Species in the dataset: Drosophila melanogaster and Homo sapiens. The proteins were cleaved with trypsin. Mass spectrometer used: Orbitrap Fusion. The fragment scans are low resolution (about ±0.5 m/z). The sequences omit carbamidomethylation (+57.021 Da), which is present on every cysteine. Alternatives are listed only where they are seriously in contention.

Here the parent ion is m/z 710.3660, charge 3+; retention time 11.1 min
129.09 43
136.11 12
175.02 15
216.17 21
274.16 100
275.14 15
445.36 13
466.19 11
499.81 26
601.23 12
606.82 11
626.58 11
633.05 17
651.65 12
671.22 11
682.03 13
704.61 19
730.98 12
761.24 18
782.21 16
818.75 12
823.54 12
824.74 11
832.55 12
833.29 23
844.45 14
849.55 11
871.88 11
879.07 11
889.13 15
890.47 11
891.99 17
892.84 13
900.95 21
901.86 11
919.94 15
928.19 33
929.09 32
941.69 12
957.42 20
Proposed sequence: SKLHTTTQTLEQKEDDVR, almost certain
PTMs: none
Formula: C88H149N27O34
Precursor error: +0.1 ppm
Precursor neutral mass: 2128.076 Da
Fragment annotation:
| m/z | ion |
|---|---|
| 274.16 | y2 |
| 928.19 | b16^2 |
| 499.81 | b9^2 or b13^3 |
| 900.95 | y15^2 |
| 216.17 | b2 |
| 957.42 | y16^2 |
| 704.61 | precursor-H2O^3 |
| 761.24 | y6 |
| 633.05 | y5 |
| 782.21 | y13^2 |
| 889.13 | y7 |
| 175.02 | y1 |
| 445.36 | y7^2 |
| 832.55 | y14^2 |
| 466.19 | b4 |